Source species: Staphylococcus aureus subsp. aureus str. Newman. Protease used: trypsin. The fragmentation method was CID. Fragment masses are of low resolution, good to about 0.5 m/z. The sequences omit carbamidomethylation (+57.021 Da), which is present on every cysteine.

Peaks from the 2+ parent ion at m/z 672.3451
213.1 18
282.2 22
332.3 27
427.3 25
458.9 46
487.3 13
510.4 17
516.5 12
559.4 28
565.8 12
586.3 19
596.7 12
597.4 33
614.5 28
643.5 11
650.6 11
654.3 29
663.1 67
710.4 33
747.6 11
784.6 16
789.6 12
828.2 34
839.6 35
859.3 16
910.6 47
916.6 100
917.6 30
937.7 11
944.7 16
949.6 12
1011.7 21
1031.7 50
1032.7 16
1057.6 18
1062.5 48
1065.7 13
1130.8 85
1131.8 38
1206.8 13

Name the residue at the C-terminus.
Residue: arginine (R).

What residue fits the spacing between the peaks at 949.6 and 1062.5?
Here the gap is 112.9, a match for leucine or isoleucine (L/I) with its residue mass of 113.1.

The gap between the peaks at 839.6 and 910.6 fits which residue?
The gap equals 71.0 and corresponds to alanine (A), which has a residue mass of 71.0.

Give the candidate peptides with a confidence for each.
TANFAELSDIPR(+10.01)
Estimated probability: 0.99

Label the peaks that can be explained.
y2 (282.2) | y4 (510.4) | y5 (597.4) | y6 (710.4) | y7 (839.6) | y8 (910.6) | y9 (1057.6) | y10^2 (586.3) | b7 (747.6) | b9 (949.6) | b10 (1062.5) | b5-H2O (487.3) | prec-H2O^2 (663.1)

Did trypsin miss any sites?
Count: 0.

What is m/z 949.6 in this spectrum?
The annotation at m/z 949.6 is b9, which stands for the first 9 residues (TANFAELSD), charge 1+.